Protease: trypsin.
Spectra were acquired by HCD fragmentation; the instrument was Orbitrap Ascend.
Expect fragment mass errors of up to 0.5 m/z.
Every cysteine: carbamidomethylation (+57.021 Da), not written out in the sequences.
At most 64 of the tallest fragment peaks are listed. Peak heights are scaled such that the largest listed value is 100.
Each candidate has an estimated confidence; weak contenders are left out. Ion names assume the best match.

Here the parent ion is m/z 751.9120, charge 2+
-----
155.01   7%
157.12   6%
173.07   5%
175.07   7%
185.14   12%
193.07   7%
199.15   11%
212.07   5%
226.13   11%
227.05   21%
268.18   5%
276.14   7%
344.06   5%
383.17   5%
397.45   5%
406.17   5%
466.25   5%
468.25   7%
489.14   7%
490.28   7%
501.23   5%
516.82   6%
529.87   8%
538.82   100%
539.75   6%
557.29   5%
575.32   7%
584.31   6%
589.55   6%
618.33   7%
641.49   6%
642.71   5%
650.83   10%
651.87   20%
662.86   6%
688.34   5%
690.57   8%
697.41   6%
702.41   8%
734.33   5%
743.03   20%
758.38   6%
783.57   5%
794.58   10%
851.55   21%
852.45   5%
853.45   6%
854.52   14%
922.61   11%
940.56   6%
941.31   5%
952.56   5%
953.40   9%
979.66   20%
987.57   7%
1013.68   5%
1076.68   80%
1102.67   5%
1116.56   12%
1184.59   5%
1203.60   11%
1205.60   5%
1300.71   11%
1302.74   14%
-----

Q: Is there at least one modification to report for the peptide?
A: Yes, report a heavy SILAC label on R15.

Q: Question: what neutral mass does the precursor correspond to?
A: Neutral mass = 2 × (m/z − 1.00728) = 1501.809 Da.

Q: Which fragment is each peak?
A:
185.14 y1
468.25 y4
529.87 y11-18(2+)
538.82 y11(2+)
651.87 y13(2+)
697.41 y6
702.41 y14(2+)
743.03 p-18(2+)
794.58 y7
851.55 y8
852.45 y8+i
922.61 y9
979.66 y10
1076.68 y11
1300.71 b14-18
1302.74 y13

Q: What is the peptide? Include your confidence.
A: VTPEPGAGPTQGLLR[Label:13C(6)15N(4)]
Match probability: 99%

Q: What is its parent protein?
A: Transcriptional repressor p66-alpha (GATAD2A, Q86YP4), residues 48 to 62.

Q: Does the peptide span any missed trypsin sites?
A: The peptide contains none.

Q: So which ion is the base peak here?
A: m/z: 538.82 | Ion: y11(2+) | Description: the last 11 residues (PGAGPTQGLLR), charge 2+